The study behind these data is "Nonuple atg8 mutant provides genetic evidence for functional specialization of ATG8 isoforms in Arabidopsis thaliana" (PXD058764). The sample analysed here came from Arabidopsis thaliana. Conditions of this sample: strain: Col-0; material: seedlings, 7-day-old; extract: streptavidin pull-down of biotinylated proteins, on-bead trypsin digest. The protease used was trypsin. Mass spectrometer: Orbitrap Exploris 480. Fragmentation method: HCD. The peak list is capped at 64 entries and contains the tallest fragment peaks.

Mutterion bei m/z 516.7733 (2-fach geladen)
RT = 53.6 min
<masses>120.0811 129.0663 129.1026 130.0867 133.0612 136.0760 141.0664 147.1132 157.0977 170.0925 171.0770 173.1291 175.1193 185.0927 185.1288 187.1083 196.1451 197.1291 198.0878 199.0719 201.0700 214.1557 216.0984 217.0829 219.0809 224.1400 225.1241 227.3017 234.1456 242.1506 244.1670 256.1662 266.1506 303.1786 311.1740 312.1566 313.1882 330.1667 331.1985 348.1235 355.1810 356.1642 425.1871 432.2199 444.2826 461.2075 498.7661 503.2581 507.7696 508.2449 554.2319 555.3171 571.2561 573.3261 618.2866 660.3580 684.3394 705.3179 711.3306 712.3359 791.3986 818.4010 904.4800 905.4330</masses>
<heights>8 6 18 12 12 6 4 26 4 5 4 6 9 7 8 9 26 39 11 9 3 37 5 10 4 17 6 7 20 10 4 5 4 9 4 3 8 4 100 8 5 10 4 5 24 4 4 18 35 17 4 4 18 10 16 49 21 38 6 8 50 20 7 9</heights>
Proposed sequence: QLMSELPSK, probability 99%
Modified residues: none
Molecular formula: C44H77N11O15S
Matched intensity: 62%
Backbone bonds with an ion: 8 of 8
Assigned peaks: 129.1026 -> y1-H2O | 130.0867 -> y1-NH3 | 147.1132 -> y1 | 157.0977 -> int PS-CO | 185.0927 -> int PS | 199.0719 -> int SE-H2O | 201.0700 -> int MS-H2O | 214.1557 -> a2 | 217.0829 -> int SE | 219.0809 -> int MS | 224.1400 -> b2-H2O | 225.1241 -> b2-NH3 | 234.1456 -> y2 | 242.1506 -> b2 | 312.1566 -> int SEL-H2O | 313.1882 -> y3-H2O | 330.1667 -> int SEL | 331.1985 -> y3 | 348.1235 -> int MSE | 355.1810 -> b3-H2O | 356.1642 -> b3-NH3 | 444.2826 -> y4 | 461.2075 -> int LMSE | 507.7696 -> precursor-H2O^2 | 555.3171 -> y5-H2O | 571.2561 -> b5-H2O | 573.3261 -> y5 | 660.3580 -> y6 | 684.3394 -> b6-H2O | 791.3986 -> y7 | 904.4800 -> y8